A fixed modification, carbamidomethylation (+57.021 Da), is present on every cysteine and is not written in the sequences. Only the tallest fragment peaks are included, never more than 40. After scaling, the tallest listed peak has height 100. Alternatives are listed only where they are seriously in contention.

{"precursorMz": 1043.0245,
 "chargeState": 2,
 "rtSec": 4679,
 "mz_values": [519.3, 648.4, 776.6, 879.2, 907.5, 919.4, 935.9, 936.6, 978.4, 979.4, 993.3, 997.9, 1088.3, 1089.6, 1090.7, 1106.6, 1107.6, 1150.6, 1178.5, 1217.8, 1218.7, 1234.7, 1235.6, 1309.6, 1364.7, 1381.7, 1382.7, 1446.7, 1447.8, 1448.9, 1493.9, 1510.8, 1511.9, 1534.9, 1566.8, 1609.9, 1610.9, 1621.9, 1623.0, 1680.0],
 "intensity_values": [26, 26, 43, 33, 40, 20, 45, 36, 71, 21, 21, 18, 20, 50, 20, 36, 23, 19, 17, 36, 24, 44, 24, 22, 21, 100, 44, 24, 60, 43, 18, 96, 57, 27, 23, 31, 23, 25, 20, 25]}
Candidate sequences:
1. TINFVEFQQAMKEICVK (very strong, 99%)
Modifications: only the fixed ones
Molecular formula: C93H149N23O27S2
Calculated monoisotopic mass: 2084.0435 Da
Precursor mass error: -4.3 ppm
Intensity explained: 70%
Cleavages seen: 13 of 16
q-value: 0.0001
Protein: Tubulin polymerization promoting protein family member 2 (TPPP2, A0A8V0YA00)
Position in protein: 63-79
Protein's organism: Gallus gallus
Measured neutral mass: 2084.034 Da
Order not fixed by the main ion series: T1-I2, C15-K17
What each peak is: 1381.7 -> y11, 1510.8 -> y12, 978.4 -> y8, 1511.9 -> y12 isotope, 1089.6 -> b9-H2O or y9-NH3, 935.9 -> y15++, 1382.7 -> y11 isotope, 1234.7 -> y10, 776.6 -> y6, 907.5 -> y7, 1106.6 -> y9, 879.2 -> y14++, 1609.9 -> y13, 648.4 -> y5, 519.3 -> y4, 1680.0 -> b14, 1235.6 -> y10 isotope, 1610.9 -> y13 isotope, 1566.8 -> b13, 1309.6 -> b11, 1364.7 -> y11-NH3, 979.4 -> y8 isotope, 1150.6 -> a10, 1493.9 -> y12-NH3, 1178.5 -> b10

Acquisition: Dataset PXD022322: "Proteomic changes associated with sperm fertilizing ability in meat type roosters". The analysed material came from Gallus gallus. Experimental condition: material: spermatozoa. Enzyme used for proteolysis: trypsin. Instrument of acquisition: LTQ Orbitrap Velos. Fragment tolerance: 0.5 m/z.